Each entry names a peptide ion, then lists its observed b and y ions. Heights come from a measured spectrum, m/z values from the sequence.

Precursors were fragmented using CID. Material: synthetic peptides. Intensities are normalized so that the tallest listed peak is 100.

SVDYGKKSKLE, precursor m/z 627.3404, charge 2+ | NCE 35
187.11 : 3 [b2+]
261.14 : 7 [y2+]
302.13 : 10 [b3+]
302.69 : 3 [y5++]
389.24 : 2 [y3+]
395.25 : 8 [y7++]
465.20 : 1 [b4+]
476.78 : 85 [y8++]
497.27 : 34 [b9++]
534.29 : 80 [y9++]
553.81 : 100 [b10++]
583.82 : 17 [y10++]
604.37 : 29 [y5+]
650.31 : 7 [b6+]
732.46 : 5 [y6+]
778.41 : 13 [b7+]
789.48 : 21 [y7+]
865.44 : 2 [b8+]
952.55 : 9 [y8+]
993.54 : 14 [b9+]
1067.57 : 24 [y9+]
1106.62 : 3 [b10+]

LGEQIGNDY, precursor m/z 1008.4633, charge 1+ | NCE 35
300.16 : 5 [b3+]
411.15 : 3 [y3+]
428.21 : 21 [b4+]
468.17 : 4 [y4+]
541.30 : 46 [b5+]
581.26 : 48 [y5+]
598.32 : 13 [b6+]
709.32 : 63 [y6+]
712.36 : 14 [b7+]
827.39 : 100 [b8+]
838.36 : 4 [y7+]
895.38 : 4 [y8+]

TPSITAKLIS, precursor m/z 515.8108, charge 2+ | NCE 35
199.11 : 23 [b2+]
219.13 : 7 [y2+]
286.14 : 6 [b3+]
316.70 : 3 [y6++]
332.22 : 3 [y3+]
350.21 : 3 [b7++]
373.24 : 3 [y7++]
399.22 : 20 [b4+]
406.75 : 21 [b8++]
416.76 : 4 [y8++]
460.31 : 10 [y4+]
463.29 : 100 [b9++]
465.29 : 41 [y9++]
500.27 : 13 [b5+]
531.35 : 11 [y5+]
571.31 : 9 [b6+]
632.40 : 60 [y6+]
699.40 : 27 [b7+]
745.48 : 10 [y7+]
812.49 : 40 [b8+]
832.51 : 24 [y8+]
925.57 : 19 [b9+]

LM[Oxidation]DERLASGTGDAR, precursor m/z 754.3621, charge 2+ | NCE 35
246.16 : 52 [y2+]
502.27 : 16 [y10++]
566.79 : 100 [y11++]
574.27 : 1 [b11++]
576.27 : 3 [y6+]
624.30 : 10 [y12++]
661.30 : 2 [b5+]
663.31 : 3 [y7+]
697.82 : 1 [y13++]
734.34 : 3 [y8+]
845.42 : 2 [b7+]
847.43 : 6 [y9+]
1262.57 : 88 [b12+]
1333.61 : 3 [b13+]

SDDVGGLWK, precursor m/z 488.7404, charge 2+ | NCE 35
147.11 : 2 [y1+]
203.07 : 19 [b2+]
318.09 : 30 [b3+]
333.19 : 10 [y2+]
387.71 : 1 [y7++]
417.16 : 25 [b4+]
446.28 : 3 [y3+]
474.18 : 5 [b5+]
503.30 : 10 [y4+]
560.32 : 100 [y5+]
644.29 : 6 [b7+]
659.39 : 24 [y6+]
774.41 : 63 [y7+]
830.37 : 8 [b8+]
889.44 : 2 [y8+]

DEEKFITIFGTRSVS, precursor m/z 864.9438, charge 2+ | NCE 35
374.12 : 3 [b3+]
448.25 : 2 [y4+]
484.26 : 2 [y9++]
488.75 : 5 [b8++]
502.21 : 4 [b4+]
549.30 : 3 [y5+]
562.29 : 1 [b9++]
606.32 : 14 [y6+]
614.34 : 2 [y11++]
641.32 : 2 [b11++]
649.28 : 11 [b5+]
678.39 : 8 [y12++]
719.37 : 11 [b12++]
742.91 : 7 [y13++]
753.39 : 28 [y7+]
762.37 : 20 [b6+]
762.89 : 6 [b13++]
807.43 : 25 [y14++]
812.42 : 13 [b14++]
967.52 : 100 [y9+]
976.50 : 8 [b8+]
1080.60 : 19 [y10+]
1123.57 : 5 [b9+]
1227.67 : 23 [y11+]
1281.64 : 1 [b11+]
1355.77 : 1 [y12+]

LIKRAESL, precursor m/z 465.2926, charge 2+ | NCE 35
219.13 : 13 [y2+]
227.18 : 13 [b2+]
348.18 : 3 [y3+]
352.21 : 38 [y6++]
355.27 : 1 [b3+]
356.23 : 16 [b6++]
399.75 : 23 [b7++]
408.75 : 88 [y7++]
419.21 : 2 [y4+]
511.37 : 5 [b4+]
575.31 : 19 [y5+]
582.41 : 11 [b5+]
703.41 : 100 [y6+]
711.45 : 22 [b6+]
798.48 : 5 [b7+]
816.49 : 11 [y7+]

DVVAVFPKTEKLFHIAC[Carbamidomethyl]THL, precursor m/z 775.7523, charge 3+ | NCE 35
269.16 : 8 [y2+]
314.17 : 17 [b3+]
357.68 : 5 [y6++]
370.21 : 5 [y3+]
385.21 : 20 [b4+]
426.21 : 11 [y7++]
484.28 : 12 [b5+]
499.75 : 5 [y8++]
530.24 : 5 [y4+]
543.80 : 2 [b10++]
556.29 : 7 [y9++]
601.28 : 26 [y5+]
607.84 : 4 [b11++]
620.34 : 10 [y10++]
631.34 : 10 [b6+]
664.38 : 4 [b12++]
684.86 : 7 [y11++]
714.36 : 25 [y6+]
728.40 : 3 [b7+]
735.38 : 10 [y12++]
737.92 : 92 [b13++]
799.43 : 5 [y13++]
806.45 : 22 [b14++]
847.96 : 76 [y14++]
851.42 : 18 [y7+]
856.49 : 5 [b8+]
862.99 : 35 [b15++]
898.51 : 8 [b16++]
921.49 : 100 [y15++]
957.54 : 6 [b9+]
971.02 : 66 [y16++]
978.52 : 10 [b17++]
998.49 : 15 [y8+]
1006.54 : 94 [y17++]
1029.05 : 16 [b18++]
1056.08 : 22 [y18++]
1086.58 : 5 [b10+]
1097.58 : 13 [b19++]
1105.61 : 1 [y19++]
1111.57 : 8 [y9+]
1214.68 : 3 [b11+]
1239.67 : 3 [y10+]
1469.76 : 2 [y12+]
1474.83 : 2 [b13+]

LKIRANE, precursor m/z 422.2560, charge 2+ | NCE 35
148.06 : 1 [y1+]
242.19 : 15 [b2+]
245.12 : 2 [y4++]
262.10 : 2 [y2+]
348.73 : 11 [b6++]
355.27 : 4 [b3+]
365.71 : 31 [y6++]
489.24 : 10 [y4+]
511.37 : 2 [b4+]
582.41 : 3 [b5+]
602.33 : 100 [y5+]
696.45 : 5 [b6+]
730.42 : 3 [y6+]

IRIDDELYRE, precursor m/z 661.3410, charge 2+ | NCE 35
270.19 : 7 [b2+]
304.16 : 3 [y2+]
355.18 : 1 [y5++]
383.28 : 3 [b3+]
467.22 : 9 [y3+]
498.30 : 48 [b4+]
580.31 : 43 [y4+]
587.81 : 55 [b9++]
604.80 : 7 [y9++]
613.33 : 100 [b5+]
709.35 : 94 [y5+]
742.37 : 30 [b6+]
824.38 : 50 [y6+]
855.46 : 26 [b7+]
939.41 : 13 [y7+]
1018.52 : 14 [b8+]
1052.49 : 27 [y8+]
1174.62 : 4 [b9+]

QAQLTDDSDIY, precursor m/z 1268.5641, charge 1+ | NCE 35
441.25 : 2 [b4+]
497.22 : 1 [y4+]
542.29 : 3 [b5+]
657.32 : 5 [b6+]
727.28 : 1 [y6+]
772.35 : 7 [b7+]
828.33 : 8 [y7+]
859.38 : 5 [b8+]
941.41 : 10 [y8+]
974.41 : 33 [b9+]
1069.47 : 61 [y9+]
1087.49 : 100 [b10+]

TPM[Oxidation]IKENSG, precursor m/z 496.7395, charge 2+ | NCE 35
163.07 : 3 [y2+]
199.11 : 8 [b2+]
277.11 : 1 [y3+]
346.14 : 6 [b3+]
397.69 : 40 [y7++]
406.16 : 2 [y4+]
415.71 : 5 [b7++]
446.22 : 100 [y8++]
459.23 : 29 [b4+]
534.25 : 22 [y5+]
587.32 : 2 [b5+]
647.34 : 20 [y6+]
716.36 : 3 [b6+]
794.37 : 22 [y7+]
830.41 : 6 [b7+]
891.42 : 1 [y8+]

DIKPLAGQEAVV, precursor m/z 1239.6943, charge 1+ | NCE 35
454.27 : 1 [b4+]
567.35 : 4 [b5+]
638.39 : 11 [b6+]
673.35 : 2 [y7+]
695.41 : 5 [b7+]
823.47 : 10 [b8+]
883.49 : 62 [y9+]
952.51 : 17 [b9+]
1011.58 : 31 [y10+]
1023.55 : 27 [b10+]
1122.62 : 100 [b11+]
1124.67 : 71 [y11+]

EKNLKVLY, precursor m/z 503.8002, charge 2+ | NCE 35
182.08 : 100 [y1+]
295.17 : 57 [y2+]
413.26 : 57 [b7++]
439.28 : 57 [y7++]
485.27 : 29 [b4+]
522.33 : 43 [y4+]
613.37 : 14 [b5+]
635.41 : 29 [y5+]
712.44 : 29 [b6+]
749.46 : 100 [y6+]
825.52 : 86 [b7+]